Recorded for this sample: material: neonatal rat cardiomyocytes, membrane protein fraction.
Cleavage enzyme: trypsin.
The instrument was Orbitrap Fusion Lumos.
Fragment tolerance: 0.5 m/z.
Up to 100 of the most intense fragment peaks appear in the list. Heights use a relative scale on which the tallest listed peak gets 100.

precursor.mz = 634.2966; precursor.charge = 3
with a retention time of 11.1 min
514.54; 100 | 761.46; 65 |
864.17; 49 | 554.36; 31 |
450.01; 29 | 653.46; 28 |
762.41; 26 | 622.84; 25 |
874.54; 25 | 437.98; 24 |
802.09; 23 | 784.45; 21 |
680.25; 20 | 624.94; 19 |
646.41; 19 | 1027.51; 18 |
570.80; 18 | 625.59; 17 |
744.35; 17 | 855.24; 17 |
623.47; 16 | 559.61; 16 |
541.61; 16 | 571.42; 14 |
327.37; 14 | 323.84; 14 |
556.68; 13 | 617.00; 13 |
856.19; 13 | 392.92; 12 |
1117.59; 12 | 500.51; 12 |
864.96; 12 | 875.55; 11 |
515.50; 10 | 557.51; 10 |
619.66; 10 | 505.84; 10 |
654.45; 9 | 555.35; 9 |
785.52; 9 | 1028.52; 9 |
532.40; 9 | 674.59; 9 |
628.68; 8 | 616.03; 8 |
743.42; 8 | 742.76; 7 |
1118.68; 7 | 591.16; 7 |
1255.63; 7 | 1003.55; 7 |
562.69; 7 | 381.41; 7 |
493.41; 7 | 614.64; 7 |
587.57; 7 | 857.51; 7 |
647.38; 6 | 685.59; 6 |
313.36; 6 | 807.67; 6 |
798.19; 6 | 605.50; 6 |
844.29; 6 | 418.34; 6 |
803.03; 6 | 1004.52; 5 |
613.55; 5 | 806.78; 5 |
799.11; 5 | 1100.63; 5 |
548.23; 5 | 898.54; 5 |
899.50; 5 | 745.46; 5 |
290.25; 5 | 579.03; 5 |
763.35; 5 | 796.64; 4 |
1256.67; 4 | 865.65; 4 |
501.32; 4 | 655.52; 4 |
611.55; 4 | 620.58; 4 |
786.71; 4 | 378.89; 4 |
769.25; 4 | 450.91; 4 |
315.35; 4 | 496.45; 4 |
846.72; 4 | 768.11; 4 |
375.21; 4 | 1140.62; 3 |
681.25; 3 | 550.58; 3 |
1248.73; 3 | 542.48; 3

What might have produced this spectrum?
MREHVMNEIDNNKDR 0.99

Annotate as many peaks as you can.
290.25 is y2; 323.84 is y5²⁺; 327.37 is b5²⁺; 392.92 is b6²⁺; 418.34 is y3; 437.98 is y7²⁺; 450.01 is b7²⁺ or y11³⁺; 514.54 is b8²⁺; 532.40 is y4; 554.36 is b4; 555.35 is b4 13C; 559.61 is y9²⁺; 570.80 is b9²⁺; 616.03 is y10-H2O²⁺; 624.94 is y10²⁺; 646.41 is y5; 647.38 is y5 13C; 653.46 is b5; 654.45 is b5 13C; 674.59 is y11²⁺; 761.46 is y6; 762.41 is y6 13C; 784.45 is b6; 785.52 is b6 13C; 857.51 is y7-NH3; 864.17 is b14²⁺; 874.54 is y7; 875.55 is y7 13C; 898.54 is b7; 1003.55 is y8; 1004.52 is y8 13C; 1027.51 is b8; 1028.52 is b8 13C; 1100.63 is y9-NH3; 1117.59 is y9; 1118.68 is y9 13C; 1140.62 is b9; 1248.73 is y10; 1255.63 is b10; 1256.67 is b10 13C

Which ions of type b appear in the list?
b4, b5, b6, b7, b8, b9, b10 and b14.